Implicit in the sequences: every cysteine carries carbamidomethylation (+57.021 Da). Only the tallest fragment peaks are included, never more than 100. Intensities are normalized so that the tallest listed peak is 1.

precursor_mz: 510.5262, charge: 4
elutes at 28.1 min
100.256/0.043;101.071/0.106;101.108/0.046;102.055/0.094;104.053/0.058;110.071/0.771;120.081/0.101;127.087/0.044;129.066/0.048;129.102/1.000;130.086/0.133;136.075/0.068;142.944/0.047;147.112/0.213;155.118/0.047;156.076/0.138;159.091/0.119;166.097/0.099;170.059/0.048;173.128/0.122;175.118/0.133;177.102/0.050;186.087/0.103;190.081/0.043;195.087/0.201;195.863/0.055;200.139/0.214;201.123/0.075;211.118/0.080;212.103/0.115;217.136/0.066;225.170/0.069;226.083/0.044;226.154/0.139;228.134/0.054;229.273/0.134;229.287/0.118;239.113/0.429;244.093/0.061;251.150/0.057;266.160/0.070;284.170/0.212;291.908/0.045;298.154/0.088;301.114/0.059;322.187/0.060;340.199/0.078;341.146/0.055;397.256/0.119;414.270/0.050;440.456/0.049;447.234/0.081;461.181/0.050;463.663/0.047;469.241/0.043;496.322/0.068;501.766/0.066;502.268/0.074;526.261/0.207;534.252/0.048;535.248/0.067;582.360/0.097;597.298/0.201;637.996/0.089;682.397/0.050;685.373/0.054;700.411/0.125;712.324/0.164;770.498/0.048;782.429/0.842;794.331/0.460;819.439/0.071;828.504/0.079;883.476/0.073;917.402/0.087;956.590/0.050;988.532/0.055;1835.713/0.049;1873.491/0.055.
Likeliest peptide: KPNEGADGQWKKGFVLHK (very strong)
Modifications: none | Formula: C93H143N27O25 | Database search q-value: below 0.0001 | Species: Homo sapiens | Observed mass: 2038.076 Da
Assigned peaks:
101.071 → Q immonium
101.108 → a1+
102.055 → E immonium
110.071 → H immonium
120.081 → F immonium
129.102 → y1-H2O+
130.086 → y1-NH3+
147.112 → y1+
159.091 → W immonium
226.154 → b2+
244.093 → int GAD
266.160 → y2-H2O+
284.170 → y2+
301.114 → int NEG
322.187 → b3-H2O+
340.199 → b3+
341.146 → int PNE
397.256 → y3+
447.234 → b12+++
469.241 → b4+
496.322 → y4+
526.261 → b5+
597.298 → b6+
700.411 → y6+
712.324 → b7+
828.504 → y7+
956.590 → y8+

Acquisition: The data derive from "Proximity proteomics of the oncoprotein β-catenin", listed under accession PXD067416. The sample was taken from Homo sapiens. Sample details: strain: HEK293T; material: cells, streptavidin pull-down of biotinylated proteins; treatment: biotin; dose: 500 µM biotin; time: 3 h biotin labelling; medium: DMEM with 10% fetal bovine serum. For digestion, trypsin was used. Instrument used: LTQ Orbitrap Velos. Fragmentation used: HCD.